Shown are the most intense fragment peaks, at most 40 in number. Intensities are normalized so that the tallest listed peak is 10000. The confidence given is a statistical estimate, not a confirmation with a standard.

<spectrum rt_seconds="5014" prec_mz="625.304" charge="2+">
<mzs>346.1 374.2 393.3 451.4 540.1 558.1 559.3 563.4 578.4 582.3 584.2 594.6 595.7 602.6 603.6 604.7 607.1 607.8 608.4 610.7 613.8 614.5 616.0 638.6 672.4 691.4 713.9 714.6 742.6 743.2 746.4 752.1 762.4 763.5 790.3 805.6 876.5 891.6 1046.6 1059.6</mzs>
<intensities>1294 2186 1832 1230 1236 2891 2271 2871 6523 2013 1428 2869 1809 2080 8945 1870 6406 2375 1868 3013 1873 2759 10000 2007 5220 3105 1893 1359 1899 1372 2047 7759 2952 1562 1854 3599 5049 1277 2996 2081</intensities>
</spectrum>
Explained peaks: a3 346.1; b3 374.2; b5 559.3; y6 578.4; precursor-H2O++ 616.0; b6 672.4; y7 691.4; y8 805.6; y9 876.5; y11 1046.6
Best candidate: [Carbamyl]-C[Carbamidomethyl]GIANLPYGGGK, probability 40%
Neutral mass: 1248.593 Da

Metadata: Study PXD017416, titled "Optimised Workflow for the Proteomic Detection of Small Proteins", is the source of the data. The sample derives from Bacillus subtilis subsp. subtilis str. 168. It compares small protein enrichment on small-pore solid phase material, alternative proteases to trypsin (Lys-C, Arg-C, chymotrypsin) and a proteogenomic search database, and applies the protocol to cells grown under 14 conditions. The sample: strain: 168 trp+; material: cells; extract: Lys-C digest; method: LTQ Orbitrap Elite, CID. Digestion protease: trypsin. MS2 fragmentation method: CID. Low-resolution MS/MS; allow 0.5 m/z on fragment masses.